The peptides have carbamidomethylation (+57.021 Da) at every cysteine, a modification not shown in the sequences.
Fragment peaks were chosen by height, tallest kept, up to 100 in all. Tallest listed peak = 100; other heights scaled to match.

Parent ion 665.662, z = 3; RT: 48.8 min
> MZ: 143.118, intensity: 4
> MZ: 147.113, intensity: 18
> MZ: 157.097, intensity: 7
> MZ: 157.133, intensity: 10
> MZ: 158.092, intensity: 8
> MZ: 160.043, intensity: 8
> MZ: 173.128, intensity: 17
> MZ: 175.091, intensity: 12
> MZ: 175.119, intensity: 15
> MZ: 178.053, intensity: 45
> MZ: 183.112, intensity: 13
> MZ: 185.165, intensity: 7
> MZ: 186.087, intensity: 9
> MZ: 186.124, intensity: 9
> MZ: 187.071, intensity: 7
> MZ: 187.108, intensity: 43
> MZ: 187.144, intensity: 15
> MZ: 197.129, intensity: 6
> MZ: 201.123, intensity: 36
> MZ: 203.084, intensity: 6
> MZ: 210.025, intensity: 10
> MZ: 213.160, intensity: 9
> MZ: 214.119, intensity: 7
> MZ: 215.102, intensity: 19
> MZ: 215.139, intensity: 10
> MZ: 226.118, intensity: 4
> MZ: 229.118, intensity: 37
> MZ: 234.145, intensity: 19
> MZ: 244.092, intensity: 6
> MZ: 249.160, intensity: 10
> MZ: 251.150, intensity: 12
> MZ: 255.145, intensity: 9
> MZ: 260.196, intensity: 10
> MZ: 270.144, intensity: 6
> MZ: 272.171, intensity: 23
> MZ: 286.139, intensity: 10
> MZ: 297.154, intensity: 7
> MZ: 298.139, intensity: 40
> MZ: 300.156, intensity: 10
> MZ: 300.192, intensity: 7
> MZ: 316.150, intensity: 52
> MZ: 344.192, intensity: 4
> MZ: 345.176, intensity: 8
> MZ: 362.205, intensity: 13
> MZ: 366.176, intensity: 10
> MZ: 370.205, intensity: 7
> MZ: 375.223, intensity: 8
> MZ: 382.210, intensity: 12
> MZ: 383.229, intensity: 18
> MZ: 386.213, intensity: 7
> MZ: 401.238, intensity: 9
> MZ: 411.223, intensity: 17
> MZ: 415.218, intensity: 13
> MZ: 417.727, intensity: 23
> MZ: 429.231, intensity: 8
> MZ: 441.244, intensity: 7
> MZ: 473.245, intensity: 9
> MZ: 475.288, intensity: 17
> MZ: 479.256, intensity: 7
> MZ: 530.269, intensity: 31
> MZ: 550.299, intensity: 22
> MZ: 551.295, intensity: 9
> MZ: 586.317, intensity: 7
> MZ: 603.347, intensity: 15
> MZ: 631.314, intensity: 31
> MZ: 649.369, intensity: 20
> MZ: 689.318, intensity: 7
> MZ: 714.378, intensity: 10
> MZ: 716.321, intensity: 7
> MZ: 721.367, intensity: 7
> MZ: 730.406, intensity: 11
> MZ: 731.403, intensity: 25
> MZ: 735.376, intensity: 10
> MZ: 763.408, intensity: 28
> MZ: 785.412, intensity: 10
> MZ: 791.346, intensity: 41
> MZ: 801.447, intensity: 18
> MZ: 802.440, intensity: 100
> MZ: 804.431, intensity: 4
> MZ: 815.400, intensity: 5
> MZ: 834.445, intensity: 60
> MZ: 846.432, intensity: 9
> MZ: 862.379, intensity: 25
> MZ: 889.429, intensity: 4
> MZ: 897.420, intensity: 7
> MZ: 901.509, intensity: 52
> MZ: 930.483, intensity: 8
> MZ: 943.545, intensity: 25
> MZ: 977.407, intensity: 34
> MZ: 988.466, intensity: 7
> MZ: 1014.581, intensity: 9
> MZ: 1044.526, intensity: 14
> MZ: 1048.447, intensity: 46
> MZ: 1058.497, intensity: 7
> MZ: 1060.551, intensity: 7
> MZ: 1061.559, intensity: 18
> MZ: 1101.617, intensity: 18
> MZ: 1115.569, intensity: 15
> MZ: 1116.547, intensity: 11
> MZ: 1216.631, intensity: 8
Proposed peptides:
1. LHDIAVNAIADACTGSNPR (confidence 99%)
Elemental formula: C82H135N27O29S
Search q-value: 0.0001
Peak labels:
158.09	y1-NH3
175.12	y1
251.15	b2
255.15	y2-NH3
272.17	y2
300.16	int DIA
366.18	b3
370.21	int NAIA
382.21	b7++
386.21	y3
417.73	b8++
473.25	y4
479.26	b4
530.27	y5
550.30	b5
631.31	y6
649.37	b6
763.41	b7
791.35	y7
815.40	y16++
834.45	b8
862.38	y8
977.41	y9
1048.45	y10
1115.57	b11-H2O
Probably co-isolated: LDSLVAQQLQSK (2+), giving y1 147.11, b2 229.12, y2 234.15, b3 316.15, y3 362.21, b4 429.23, y4 475.29, y5 603.35, y6 731.40, y7 802.44, y8 901.51

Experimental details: Digestion of the proteins employed trypsin. Run on Q Exactive HF.